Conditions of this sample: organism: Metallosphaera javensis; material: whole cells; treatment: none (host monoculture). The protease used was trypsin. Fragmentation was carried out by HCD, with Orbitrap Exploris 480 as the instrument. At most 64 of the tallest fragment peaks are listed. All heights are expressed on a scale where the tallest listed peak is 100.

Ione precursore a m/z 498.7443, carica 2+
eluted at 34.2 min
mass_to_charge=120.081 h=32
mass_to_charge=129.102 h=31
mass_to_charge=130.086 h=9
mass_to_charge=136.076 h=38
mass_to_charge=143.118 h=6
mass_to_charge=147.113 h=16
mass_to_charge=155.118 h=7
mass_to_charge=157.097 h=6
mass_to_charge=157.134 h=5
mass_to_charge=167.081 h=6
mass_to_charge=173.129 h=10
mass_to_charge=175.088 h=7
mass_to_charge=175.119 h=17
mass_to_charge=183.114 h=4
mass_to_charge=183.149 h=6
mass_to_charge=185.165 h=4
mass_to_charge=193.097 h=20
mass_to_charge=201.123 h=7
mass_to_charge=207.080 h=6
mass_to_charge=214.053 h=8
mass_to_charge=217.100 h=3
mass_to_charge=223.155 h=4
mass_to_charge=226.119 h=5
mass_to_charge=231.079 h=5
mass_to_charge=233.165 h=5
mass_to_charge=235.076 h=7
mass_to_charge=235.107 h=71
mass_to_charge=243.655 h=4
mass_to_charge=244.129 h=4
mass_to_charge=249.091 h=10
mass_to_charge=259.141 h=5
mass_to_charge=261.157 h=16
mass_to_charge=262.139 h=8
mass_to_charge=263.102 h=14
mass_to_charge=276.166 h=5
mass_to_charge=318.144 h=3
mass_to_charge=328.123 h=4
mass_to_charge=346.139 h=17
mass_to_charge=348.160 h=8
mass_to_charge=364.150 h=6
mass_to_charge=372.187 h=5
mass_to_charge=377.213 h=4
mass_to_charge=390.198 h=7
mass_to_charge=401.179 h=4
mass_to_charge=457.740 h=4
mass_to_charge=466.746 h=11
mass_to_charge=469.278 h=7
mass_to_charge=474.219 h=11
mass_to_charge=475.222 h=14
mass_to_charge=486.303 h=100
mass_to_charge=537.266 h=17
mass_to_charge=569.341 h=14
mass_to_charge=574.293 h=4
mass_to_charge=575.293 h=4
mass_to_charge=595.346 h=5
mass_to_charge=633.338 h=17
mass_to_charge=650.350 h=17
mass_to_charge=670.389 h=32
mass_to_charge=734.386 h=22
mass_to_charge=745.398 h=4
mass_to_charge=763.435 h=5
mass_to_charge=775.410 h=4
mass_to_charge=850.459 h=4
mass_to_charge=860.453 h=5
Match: DFTM(ox)PITR
ID confidence: 0.99
Mass error: -0.6 ppm; Measured neutral mass: 995.474 Da
Annotation: imm. F (120.081) | y1 (175.119) | int TM(ox)-H2O (231.079) | a2 (235.107) | y4^2 (243.655) | int TM(ox) (249.091) | y2-NH3 (259.141) | b2 (263.102) | y2 (276.166) | b3-H2O (346.139) | b3 (364.150) | p-CH4SO^2 (466.746) | y4-NH3 (469.278) | y4 (486.303) | y5-CH4SO (569.341) | y5 (633.338) | y6-CH4SO (670.389) | y6 (734.386)
Another precursor seems to contribute: M(ox)SILFENK/2 at m/z 499.26, with y1 (147.113) | b2 (235.076) | y2 (261.157) | b3 (348.160) | y3 (390.198) | y4 (537.266) | y5 (650.350) | y6 (763.435)